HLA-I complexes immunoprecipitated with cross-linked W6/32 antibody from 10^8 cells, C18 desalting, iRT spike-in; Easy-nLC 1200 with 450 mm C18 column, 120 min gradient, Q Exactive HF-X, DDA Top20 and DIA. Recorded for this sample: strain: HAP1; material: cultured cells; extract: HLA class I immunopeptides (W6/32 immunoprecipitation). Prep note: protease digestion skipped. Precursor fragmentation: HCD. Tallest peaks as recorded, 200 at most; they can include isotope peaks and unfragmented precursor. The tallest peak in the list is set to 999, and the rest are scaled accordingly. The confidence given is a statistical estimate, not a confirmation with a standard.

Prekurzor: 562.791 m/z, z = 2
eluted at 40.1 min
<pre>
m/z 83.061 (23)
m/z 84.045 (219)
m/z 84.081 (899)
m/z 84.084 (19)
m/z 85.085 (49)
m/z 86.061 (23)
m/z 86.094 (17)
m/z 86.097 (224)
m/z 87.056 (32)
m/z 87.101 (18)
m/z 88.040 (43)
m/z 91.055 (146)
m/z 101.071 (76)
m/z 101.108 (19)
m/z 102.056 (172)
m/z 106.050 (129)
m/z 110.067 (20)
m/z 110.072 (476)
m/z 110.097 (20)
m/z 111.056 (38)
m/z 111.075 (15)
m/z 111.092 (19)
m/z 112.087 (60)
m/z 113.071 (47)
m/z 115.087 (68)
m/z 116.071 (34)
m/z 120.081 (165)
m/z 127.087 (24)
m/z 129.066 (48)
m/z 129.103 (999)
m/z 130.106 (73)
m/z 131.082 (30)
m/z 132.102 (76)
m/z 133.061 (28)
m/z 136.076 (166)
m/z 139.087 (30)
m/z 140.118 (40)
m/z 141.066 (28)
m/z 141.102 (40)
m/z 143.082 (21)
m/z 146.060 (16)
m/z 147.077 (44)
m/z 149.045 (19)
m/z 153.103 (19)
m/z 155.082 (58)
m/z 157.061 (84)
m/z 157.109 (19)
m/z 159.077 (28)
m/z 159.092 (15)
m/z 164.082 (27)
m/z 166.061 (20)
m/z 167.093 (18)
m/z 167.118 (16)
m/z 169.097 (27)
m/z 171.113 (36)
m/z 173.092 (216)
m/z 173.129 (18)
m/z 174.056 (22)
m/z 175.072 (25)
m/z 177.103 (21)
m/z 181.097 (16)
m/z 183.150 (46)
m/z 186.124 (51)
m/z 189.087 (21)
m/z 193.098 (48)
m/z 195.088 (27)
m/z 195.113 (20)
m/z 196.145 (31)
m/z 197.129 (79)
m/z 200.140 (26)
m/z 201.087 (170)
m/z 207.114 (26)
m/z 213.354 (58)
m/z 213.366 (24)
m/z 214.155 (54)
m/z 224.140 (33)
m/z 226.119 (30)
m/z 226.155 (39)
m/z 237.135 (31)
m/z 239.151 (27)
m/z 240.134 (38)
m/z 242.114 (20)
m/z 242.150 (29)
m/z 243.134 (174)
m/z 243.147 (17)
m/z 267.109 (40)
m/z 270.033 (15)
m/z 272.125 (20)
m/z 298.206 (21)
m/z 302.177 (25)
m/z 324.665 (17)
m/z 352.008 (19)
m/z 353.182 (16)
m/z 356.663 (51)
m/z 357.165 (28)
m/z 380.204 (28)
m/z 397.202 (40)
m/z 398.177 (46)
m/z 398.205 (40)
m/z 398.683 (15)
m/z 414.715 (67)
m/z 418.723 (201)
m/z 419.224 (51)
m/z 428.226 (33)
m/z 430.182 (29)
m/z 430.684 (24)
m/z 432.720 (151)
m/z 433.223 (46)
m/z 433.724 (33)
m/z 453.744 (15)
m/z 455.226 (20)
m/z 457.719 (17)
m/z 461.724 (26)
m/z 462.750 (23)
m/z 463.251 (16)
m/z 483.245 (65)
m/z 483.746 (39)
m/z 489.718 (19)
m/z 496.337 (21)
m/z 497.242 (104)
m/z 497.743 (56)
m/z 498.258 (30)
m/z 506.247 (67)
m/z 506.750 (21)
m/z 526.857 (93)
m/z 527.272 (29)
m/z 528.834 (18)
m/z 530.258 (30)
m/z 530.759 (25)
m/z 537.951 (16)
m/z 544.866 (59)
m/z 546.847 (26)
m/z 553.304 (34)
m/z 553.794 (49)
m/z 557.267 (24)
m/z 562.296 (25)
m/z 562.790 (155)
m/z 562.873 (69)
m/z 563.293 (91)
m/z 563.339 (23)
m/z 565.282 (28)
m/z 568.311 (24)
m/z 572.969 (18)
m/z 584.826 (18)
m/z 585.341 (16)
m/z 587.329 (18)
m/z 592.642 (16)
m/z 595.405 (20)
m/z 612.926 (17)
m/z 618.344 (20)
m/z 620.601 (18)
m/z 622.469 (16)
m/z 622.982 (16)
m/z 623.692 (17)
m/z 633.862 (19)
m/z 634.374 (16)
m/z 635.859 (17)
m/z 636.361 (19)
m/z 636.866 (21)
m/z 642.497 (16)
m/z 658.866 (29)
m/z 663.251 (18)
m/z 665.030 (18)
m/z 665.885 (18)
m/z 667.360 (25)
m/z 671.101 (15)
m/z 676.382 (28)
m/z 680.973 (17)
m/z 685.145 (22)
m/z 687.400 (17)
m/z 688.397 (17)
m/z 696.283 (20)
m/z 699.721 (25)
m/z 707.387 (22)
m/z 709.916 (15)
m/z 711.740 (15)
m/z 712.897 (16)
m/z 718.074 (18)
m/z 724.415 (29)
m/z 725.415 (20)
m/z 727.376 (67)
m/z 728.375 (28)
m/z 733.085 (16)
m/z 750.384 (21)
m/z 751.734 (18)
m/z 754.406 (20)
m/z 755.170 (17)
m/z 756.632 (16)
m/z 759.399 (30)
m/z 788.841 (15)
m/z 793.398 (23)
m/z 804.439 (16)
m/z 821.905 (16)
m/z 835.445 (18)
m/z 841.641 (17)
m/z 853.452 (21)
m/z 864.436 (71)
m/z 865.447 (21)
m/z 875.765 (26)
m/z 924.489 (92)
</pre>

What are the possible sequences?
AEAERLGHEL
Conf.: confident, 99%

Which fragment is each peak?
84.045 immonium E-H2O, 86.097 immonium L/I, 87.101 immonium L/I M+1, 102.056 immonium E, 110.072 immonium H, 111.075 immonium H M+1, 112.087 immonium R-NH3, 132.102 y1, 173.092 a2, 201.087 b2, 243.134 y2-H2O, 272.125 b3, 398.205 y3, 418.723 y7-NH3^2, 419.224 y7-NH3^2 M+1, 432.720 b8^2, 433.223 b8^2 M+1, 433.724 b8^2 M+2, 453.744 y8-H2O^2, 455.226 y4, 462.750 y8^2, 463.251 y8^2 M+1, 497.242 b9^2, 497.743 b9^2 M+1, 527.272 y9^2, 557.267 b5, 562.790 precursor^2, 563.293 precursor^2 M+1, 568.311 y5, 707.387 y6-NH3, 724.415 y6, 725.415 y6 M+1, 727.376 b7, 728.375 b7 M+1, 835.445 y7-H2O, 853.452 y7, 864.436 b8, 865.447 b8 M+1, 924.489 y8

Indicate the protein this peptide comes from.
Nuclear mitotic apparatus protein 1 (NUMA1, Q14980), residues 1650 to 1659.

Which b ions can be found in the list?
b2, b3, b5, b7, b8 and b9.

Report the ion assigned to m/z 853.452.
The signal at m/z 853.452 is annotated y7: the last 7 residues (ERLGHEL), charge 1+.